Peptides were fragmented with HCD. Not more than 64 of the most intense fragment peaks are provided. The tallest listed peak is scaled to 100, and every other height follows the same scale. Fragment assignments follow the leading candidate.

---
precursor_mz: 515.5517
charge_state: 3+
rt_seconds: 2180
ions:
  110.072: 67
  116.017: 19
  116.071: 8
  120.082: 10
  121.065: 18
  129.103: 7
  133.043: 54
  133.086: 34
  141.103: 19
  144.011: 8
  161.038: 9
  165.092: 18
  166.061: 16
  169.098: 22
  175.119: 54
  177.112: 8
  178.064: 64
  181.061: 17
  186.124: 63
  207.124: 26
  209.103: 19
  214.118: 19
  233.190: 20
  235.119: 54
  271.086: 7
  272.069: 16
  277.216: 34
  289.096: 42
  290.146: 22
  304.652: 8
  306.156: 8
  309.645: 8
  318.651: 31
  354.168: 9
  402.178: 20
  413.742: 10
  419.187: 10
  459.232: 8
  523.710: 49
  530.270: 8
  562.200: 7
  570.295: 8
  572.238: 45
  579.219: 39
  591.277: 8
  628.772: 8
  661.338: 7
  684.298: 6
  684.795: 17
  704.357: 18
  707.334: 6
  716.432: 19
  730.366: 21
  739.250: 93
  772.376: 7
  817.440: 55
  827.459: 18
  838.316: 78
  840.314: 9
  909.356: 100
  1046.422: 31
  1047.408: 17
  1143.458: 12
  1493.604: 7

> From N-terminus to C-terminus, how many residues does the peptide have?
12 residues long.

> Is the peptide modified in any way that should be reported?
Yes - carbamidomethylation on C1, carbamidomethylation on C8 and carbamidomethylation on C9.

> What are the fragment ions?
110.07 immonium H, 133.04 a1, 175.12 y1, 207.12 internal PH-28, 209.10 internal HA, 235.12 internal PH, 271.09 b2-18, 272.07 b2-17, 289.10 b2, 290.15 y2, 306.16 internal PHA, 309.65 b5-18^2+, 318.65 b5^2+, 354.17 b6^2+, 402.18 b3, 419.19 y3, 523.71 y8^2+, 562.20 y4-17, 572.24 y9^2+, 579.22 y4, 628.77 y10^2+, 684.30 y11-17^2+, 707.33 b6, 739.25 y5, 838.32 y6, 909.36 y7, 1046.42 y8, 1143.46 y9

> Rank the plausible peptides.
C[+57.0215]QLPHAVC[+57.0215]C[+57.0215]EDR (99%)

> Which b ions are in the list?
b2, b3, b5 and b6.